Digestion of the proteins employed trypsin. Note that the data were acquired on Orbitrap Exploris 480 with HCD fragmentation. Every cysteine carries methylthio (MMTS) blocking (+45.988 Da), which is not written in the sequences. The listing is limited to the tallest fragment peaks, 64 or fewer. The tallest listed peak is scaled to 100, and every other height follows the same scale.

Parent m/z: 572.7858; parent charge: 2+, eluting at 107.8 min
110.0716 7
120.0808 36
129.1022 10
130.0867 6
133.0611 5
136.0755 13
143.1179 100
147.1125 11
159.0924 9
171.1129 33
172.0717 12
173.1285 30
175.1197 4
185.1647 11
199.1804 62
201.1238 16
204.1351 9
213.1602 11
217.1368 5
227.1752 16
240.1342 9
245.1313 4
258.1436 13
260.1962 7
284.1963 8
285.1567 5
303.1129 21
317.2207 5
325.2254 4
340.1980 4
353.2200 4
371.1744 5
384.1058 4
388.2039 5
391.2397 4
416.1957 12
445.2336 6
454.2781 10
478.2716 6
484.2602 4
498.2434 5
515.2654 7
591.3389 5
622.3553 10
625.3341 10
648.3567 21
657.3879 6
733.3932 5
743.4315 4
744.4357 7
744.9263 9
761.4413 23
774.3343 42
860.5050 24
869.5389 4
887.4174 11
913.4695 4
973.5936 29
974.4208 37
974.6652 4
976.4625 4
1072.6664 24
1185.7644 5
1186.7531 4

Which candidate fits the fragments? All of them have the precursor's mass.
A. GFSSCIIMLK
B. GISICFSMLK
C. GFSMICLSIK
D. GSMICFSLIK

Selected: B, GISICFSMLK. Matched b and y ion counts: 3 for A, 9 for B, 2 for C and 2 for D.

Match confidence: 0.99
Ions assigned: 143.12 [a2] | 774.33 [y6] | 120.08 [immonium F] | 171.11 [b2] | 258.14 [b3] | 147.11 [y1] | 887.42 [y7] | 129.10 [y1-H2O] | 625.33 [y5] | 240.13 [b3-H2O] | 260.20 [y2] | 478.27 [y4] | 130.09 [y1-NH3] | 384.11 [internal CFS] | 353.22 [b4-H2O] | 391.24 [y3]
Another precursor seems to contribute: LLGNMIVIVLGHHLGK, 3+, precursor 572.01. Ions: 204.14 [y2] | 227.18 [b2] | 284.20 [b3] | 317.22 [y3] | 454.28 [y4] | 591.34 [y5] | 648.36 [y6] | 761.44 [y7] | 860.51 [y8] | 973.59 [y9] | 1072.67 [y10]